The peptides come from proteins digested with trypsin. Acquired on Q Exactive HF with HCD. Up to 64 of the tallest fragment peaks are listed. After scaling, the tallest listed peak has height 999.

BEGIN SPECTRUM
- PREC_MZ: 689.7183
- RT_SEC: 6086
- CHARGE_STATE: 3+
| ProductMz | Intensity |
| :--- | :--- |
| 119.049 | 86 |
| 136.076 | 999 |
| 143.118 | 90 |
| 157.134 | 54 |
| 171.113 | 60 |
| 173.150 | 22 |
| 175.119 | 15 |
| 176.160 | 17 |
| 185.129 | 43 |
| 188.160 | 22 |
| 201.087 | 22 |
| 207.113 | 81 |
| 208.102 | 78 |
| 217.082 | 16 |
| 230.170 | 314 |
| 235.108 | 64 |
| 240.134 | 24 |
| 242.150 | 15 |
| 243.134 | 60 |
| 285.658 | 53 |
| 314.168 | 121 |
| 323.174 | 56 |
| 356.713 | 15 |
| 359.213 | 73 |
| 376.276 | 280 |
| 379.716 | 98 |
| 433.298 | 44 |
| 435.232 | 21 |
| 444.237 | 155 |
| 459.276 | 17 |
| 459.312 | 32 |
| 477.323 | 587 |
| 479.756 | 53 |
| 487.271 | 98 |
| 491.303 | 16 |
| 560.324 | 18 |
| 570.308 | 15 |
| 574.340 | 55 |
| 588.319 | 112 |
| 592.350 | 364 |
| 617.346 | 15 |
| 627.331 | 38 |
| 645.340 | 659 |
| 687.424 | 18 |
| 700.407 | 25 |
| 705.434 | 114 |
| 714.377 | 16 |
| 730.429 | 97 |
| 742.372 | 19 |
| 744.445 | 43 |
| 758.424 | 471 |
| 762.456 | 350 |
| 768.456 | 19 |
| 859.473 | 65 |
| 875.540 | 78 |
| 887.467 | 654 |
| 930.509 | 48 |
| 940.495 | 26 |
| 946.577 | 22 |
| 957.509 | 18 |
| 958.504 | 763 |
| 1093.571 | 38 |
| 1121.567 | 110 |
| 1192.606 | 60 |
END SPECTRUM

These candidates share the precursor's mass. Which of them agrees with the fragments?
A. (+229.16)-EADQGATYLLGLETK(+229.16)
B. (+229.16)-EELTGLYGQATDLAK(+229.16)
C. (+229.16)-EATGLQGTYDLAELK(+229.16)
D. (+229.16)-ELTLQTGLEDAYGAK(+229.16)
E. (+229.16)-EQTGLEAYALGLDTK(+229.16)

E fits best.

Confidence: 99%
Annotation: 136.076 immonium Y, 143.118 int(GL-CO), 157.134 int(AL-CO), 171.113 int(GL), 185.129 int(AL), 201.087 int(EA), 207.113 int(AY-CO), 217.082 int(DT), 230.170 cleaved tag, 235.108 int(AY), 242.150 int(ALG), 243.134 int(LE), 314.168 int(LEA), 359.213 b1, 376.276 y1, 459.276 a2, 459.312 y2-H2O, 477.323 y2, 487.271 b2, 560.324 a3, 570.308 b3-H2O, 574.340 y3-H2O, 588.319 b3, 592.350 y3, 617.346 a4, 627.331 b4-H2O, 645.340 b4, 687.424 y4-H2O, 705.434 y4, 730.429 a5, 744.445 y5-H2O, 758.424 b5, 762.456 y5, 859.473 a6, 875.540 y6, 887.467 b6, 930.509 a7, 940.495 b7-H2O, 946.577 y7, 958.504 b7, 1093.571 a8, 1121.567 b8, 1192.606 b9